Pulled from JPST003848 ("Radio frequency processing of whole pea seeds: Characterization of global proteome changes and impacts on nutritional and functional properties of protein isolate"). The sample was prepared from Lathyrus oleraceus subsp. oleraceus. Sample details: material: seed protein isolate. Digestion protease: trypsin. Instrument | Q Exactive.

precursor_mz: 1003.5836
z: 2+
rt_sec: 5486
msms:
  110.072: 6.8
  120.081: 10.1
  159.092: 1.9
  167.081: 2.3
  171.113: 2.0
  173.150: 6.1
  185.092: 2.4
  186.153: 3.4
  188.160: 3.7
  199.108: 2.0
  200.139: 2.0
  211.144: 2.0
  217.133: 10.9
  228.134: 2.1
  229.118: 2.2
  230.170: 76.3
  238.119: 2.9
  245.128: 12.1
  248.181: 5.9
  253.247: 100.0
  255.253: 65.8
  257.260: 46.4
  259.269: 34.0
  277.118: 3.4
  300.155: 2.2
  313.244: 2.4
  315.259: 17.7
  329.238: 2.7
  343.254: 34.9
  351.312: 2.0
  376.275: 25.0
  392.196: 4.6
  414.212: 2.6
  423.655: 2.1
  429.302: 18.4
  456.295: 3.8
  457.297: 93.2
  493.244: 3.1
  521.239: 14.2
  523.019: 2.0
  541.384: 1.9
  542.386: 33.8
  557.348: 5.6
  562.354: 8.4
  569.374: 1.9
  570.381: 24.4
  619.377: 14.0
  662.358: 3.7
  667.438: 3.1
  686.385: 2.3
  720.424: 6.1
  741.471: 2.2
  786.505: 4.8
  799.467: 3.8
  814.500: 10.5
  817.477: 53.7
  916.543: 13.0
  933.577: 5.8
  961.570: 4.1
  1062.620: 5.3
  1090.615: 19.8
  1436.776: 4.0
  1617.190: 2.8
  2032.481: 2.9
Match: (+229.16)-LNLPFFEVPTGWK(+229.16) (prob. 0.99)
Monoisotopic mass: 2005.1443 Da; Precursor mass error: +4.2 ppm; Bonds covered: 12 of 12; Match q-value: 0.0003; Stretches of unproven order: none
Fragment matches: 120.081 -> imm. F, 159.092 -> imm. W, 171.113 -> PT-28 internal, 199.108 -> PT internal, 200.139 -> NL-28 internal, 211.144 -> LP internal, 217.133 -> PF-28 internal, 228.134 -> NL internal, 229.118 -> EV internal, 230.170 -> intact tag, 245.128 -> PF internal, 277.118 -> FE internal, 315.259 -> a_1, 343.254 -> b_1, 376.275 -> y_1, 392.196 -> PFF internal, 429.302 -> a_2, 457.297 -> b_2, 521.239 -> PFFE internal, 542.386 -> a_3, 562.354 -> y_2, 570.381 -> b_3, 619.377 -> y_3, 667.438 -> b_4, 720.424 -> y_4, 786.505 -> a_5, 799.467 -> y_5-18, 814.500 -> b_5, 817.477 -> y_5, 916.543 -> y_6, 933.577 -> a_6, 961.570 -> b_6, 1062.620 -> a_7, 1090.615 -> b_7, 1436.776 -> y_10